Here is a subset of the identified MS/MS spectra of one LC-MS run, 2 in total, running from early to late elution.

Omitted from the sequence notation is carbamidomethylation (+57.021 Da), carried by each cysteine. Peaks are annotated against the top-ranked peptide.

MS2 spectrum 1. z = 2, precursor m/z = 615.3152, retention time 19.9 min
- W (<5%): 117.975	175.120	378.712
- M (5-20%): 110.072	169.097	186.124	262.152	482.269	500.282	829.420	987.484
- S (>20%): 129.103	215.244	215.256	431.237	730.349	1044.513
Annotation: {"y1 +R": 175.120, "y4 +GQA": 431.237, "y7 +PSD": 730.349, "y8 +V": 829.420, "y10 +SA": 987.484, "y11 +G": 1044.513, "b2 +GK": 186.124, "b6": 500.282, "b2-NH3": 169.097, "b6-H2O": 482.269}
Candidates, best first:
* GKGSAVPSDGQAR 0.99
Formula: C49H84N18O19
Error: -0.1 ppm
Bonds covered: 6 of 12
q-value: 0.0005

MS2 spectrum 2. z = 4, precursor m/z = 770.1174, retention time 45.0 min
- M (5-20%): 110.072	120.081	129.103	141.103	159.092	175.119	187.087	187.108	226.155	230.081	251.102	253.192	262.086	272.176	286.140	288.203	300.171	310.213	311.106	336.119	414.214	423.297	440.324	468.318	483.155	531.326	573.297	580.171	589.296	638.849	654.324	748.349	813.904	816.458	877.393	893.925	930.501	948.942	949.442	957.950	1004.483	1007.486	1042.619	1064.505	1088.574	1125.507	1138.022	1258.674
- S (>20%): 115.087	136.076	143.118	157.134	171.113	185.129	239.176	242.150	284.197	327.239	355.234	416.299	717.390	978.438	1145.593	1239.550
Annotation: {"y3 +IRK": 416.299, "y4 +D": 531.326, "y6 +GE": 717.390, "y7 +V": 816.458, "y8 +N": 930.501, "y10 +GT": 1088.574, "y11 +G": 1145.593, "y11++": 573.297, "y12 +I": 1258.674, "y15++ +HAC": 813.904, "y16++ +C": 893.925, "y17++ +Q": 957.950, "y18++ +V": 1007.486, "y20++ +M(ox)N": 1138.022, "b2 +GL": 171.113, "b3 +L": 284.197, "b4 +A": 355.234, "b5 +L": 468.318, "b10": 1064.505, "y1-H2O": 129.103, "y17-H2O++": 948.942, "y17-NH3++": 949.442, "a2": 143.118, "a4": 327.239, "a5": 440.324, "internal-LA-CO": 157.134, "internal-LA": 185.129, "internal-ALG": 242.150, "internal-M(ox)N": 262.086, "internal-LGD": 286.140, "internal-YM(ox)": 311.106, "internal-GDY": 336.119, "internal-GDYM(ox)": 483.155, "immonium H": 110.072, "immonium Y": 136.076}
Candidates, best first:
* GLLALGDYM(ox)NVQCHACIGGTNVGEDIRK 0.99
Formula: C128H209N39O43S3
Error: -4.0 ppm
Bonds covered: 17 of 27
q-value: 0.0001

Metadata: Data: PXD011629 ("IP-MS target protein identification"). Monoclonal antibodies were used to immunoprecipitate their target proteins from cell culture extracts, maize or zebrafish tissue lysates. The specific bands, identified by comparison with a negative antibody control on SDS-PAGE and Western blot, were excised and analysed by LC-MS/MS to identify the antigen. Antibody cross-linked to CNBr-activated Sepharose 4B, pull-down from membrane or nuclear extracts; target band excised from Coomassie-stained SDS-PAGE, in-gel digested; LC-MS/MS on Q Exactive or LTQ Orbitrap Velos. Recorded for this sample: material: SDS-PAGE gel band of immunoprecipitate; treatment: immunoprecipitation with monoclonal antibody; extract: antibody pull-down, in-gel digest. Enzyme used for proteolysis: trypsin. Tandem mass spectra were obtained by HCD.